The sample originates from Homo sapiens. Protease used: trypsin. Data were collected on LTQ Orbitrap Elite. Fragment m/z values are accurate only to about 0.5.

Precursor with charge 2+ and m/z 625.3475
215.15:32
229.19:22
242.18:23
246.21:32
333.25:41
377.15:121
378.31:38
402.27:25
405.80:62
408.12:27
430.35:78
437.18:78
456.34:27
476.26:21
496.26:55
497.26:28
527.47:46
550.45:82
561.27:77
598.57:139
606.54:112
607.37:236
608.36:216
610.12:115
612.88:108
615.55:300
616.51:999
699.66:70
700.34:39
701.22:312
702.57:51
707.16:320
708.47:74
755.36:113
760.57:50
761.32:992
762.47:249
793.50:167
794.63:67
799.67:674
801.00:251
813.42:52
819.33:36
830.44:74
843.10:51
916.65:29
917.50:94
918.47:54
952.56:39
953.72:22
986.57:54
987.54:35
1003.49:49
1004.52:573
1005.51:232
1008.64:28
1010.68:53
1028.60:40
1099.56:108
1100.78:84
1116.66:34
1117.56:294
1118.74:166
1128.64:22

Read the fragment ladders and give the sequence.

The neutral mass calculated from the precursor m/z 625.3475 and charge 2+ is 1248.680 Da.

y series, C-terminal residue first, counted from water plus a proton (19.018):
y? 437.18: +418.16 = an open gap
y? 701.22: +264.04 = tentatively T + Y, order unknown
y? 830.44: +129.22 = E
y? 917.50: +87.06 = S
y? 1004.52: +87.02 = S
y? 1117.56: +113.04 = L/I
Step from the final y ion to the whole peptide (MH+): 132.13 = an open gap

b series from the N-terminal end, starting value H+ (1.007):
b2 246.21: +245.20 = tentatively M + N, order unknown
b? 1028.60: +782.39 = an open gap
b? 1099.56: +70.96 = A
(MH+ - H2O) less the final b ion: 132.12 = an open gap

Given the precursor mass, the b ion at 1028.60 and the y ion at 437.18 break bonds that are 215.08 apart: tentatively K/Q + S, or N + T, order unknown

Combined: [gap 132.13]LSSE[gap 264.04][gap 215.08]A[gap 132.12]. These steps give only the mass of each gap. Mass does not tell L from I, so L stands for either.

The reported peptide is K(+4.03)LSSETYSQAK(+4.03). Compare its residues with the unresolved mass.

- K(+4.03): calculated 132.120, observed 132.13
- TY: calculated 264.111, observed 264.04
- SQ: calculated 215.091, observed 215.08
- K(+4.03): calculated 132.120, observed 132.12
Peptide mass: 1248.680 Da (calculated).

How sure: 0.99
Matched peaks:
229.19  b2-17
246.21  b2
402.27  b4-18
437.18  y4
550.45  b10^2+ or y10-18^2+
616.51  precursor-18^2+
701.22  y6
830.44  y7
917.50  y8
918.47  y8 13C
986.57  y9-18
1004.52  y9
1005.51  y9 13C
1028.60  b9
1099.56  b10
1117.56  y10
1118.74  y10 13C